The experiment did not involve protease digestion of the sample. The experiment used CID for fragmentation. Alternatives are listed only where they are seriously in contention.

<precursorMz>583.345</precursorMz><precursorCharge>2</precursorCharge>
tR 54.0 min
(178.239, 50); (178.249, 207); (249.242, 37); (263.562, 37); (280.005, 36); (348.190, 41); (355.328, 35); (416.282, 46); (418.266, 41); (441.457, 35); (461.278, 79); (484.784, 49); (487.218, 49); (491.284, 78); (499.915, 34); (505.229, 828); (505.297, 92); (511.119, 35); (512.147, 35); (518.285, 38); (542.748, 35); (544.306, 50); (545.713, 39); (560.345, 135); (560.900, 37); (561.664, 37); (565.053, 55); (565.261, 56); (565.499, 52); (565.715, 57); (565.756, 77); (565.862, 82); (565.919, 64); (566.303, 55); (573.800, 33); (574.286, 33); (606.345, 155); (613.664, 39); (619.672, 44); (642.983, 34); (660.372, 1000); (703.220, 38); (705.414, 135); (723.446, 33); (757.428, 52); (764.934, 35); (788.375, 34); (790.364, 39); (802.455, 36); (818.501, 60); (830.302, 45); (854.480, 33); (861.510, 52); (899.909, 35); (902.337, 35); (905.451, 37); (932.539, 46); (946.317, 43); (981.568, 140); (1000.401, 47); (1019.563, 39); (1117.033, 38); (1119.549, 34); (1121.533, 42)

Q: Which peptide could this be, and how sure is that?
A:
  AIYLVTSLASK - confident, 99%

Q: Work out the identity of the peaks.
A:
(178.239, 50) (?); (178.249, 207) (?); (249.242, 37) (?); (263.562, 37) (?); (280.005, 36) (?); (348.190, 41) (b3); (355.328, 35) (?); (416.282, 46) (?); (418.266, 41) (y4); (441.457, 35) (?); (461.278, 79) (b4); (484.784, 49) (?); (487.218, 49) (?); (491.284, 78) (y9(2+)); (499.915, 34) (?); (505.229, 828) (?); (505.297, 92) (y5); (511.119, 35) (?); (512.147, 35) (?); (518.285, 38) (?); (542.748, 35) (?); (544.306, 50) (?); (545.713, 39) (?); (560.345, 135) (b5); (560.900, 37) (?); (561.664, 37) (?); (565.053, 55) (?); (565.261, 56) (?); (565.499, 52) (?); (565.715, 57) (?); (565.756, 77) (?); (565.862, 82) (?); (565.919, 64) (?); (566.303, 55) (?); (573.800, 33) (?); (574.286, 33) (?); (606.345, 155) (y6); (613.664, 39) (?); (619.672, 44) (?); (642.983, 34) (?); (660.372, 1000) (?); (703.220, 38) (?); (705.414, 135) (y7); (723.446, 33) (?); (757.428, 52) (?); (764.934, 35) (?); (788.375, 34) (?); (790.364, 39) (?); (802.455, 36) (?); (818.501, 60) (y8); (830.302, 45) (?); (854.480, 33) (?); (861.510, 52) (b8); (899.909, 35) (?); (902.337, 35) (?); (905.451, 37) (?); (932.539, 46) (b9); (946.317, 43) (?); (981.568, 140) (y9); (1000.401, 47) (?); (1019.563, 39) (?); (1117.033, 38) (?); (1119.549, 34) (?); (1121.533, 42) (?)

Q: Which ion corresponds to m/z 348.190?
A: m/z 348.190 is assigned as b3, that is, the first 3 residues (AIY), charge 1+.